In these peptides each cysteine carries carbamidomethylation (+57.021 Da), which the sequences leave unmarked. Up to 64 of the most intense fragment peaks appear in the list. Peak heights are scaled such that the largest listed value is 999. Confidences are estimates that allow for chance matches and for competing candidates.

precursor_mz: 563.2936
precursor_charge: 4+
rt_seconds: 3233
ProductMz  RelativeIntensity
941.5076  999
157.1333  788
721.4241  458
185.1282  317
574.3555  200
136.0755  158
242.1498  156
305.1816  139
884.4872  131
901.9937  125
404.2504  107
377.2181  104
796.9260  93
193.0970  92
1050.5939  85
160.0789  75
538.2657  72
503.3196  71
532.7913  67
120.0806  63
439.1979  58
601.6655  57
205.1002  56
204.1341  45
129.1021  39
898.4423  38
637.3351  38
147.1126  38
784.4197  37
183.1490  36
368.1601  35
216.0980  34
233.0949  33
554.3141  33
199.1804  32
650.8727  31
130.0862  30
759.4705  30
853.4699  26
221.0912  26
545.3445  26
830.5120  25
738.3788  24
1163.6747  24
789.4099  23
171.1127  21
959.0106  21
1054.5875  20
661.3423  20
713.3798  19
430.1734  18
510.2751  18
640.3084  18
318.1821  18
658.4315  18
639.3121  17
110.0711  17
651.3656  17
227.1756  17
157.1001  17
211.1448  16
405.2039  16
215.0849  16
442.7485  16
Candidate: MTTNPIYEHIGYATLLREK
Reliability: 99%
Formula: C101H160N26O30S
Precursor mass error: -2.7 ppm
Intensity explained: 18%
Bond coverage: 13 of 18
Fragment ions: {"imm H": 110.07, "y1-H2O": 129.10, "y1-NH3": 130.09, "imm Y": 136.08, "y1": 147.11, "a2": 205.10, "b2-H2O": 215.08, "b2": 233.09, "b4-H2O": 430.17, "y4": 545.34, "y15(3+)": 601.67, "b6-H2O": 640.31, "y11(2+)": 650.87, "y5": 658.43, "y6": 759.47, "y13(2+)": 796.93, "y7": 830.51, "y14(2+)": 853.47, "y15(2+)": 901.99, "y16(2+)": 959.01, "y9": 1050.59, "y10": 1163.67}
Probable co-eluting peptide: ALGYFAVVTGK/2 at m/z 563.32, with b2 185.13, y2 204.13, b3 242.15, y3 305.18, y4 404.25, y5 503.32, y6 574.36, y7 721.42, y8 884.49, y9 941.51, y10 1054.59

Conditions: Species listed for the study: Homo sapiens and Mus musculus. Experimental condition: strain: C57BL/6; material: cerebellum; genotype: wild type; extract: whole tissue lysate (8 M urea); method: Orbitrap Exploris 480. Protein cleavage by trypsin. MS2 fragmentation method: HCD.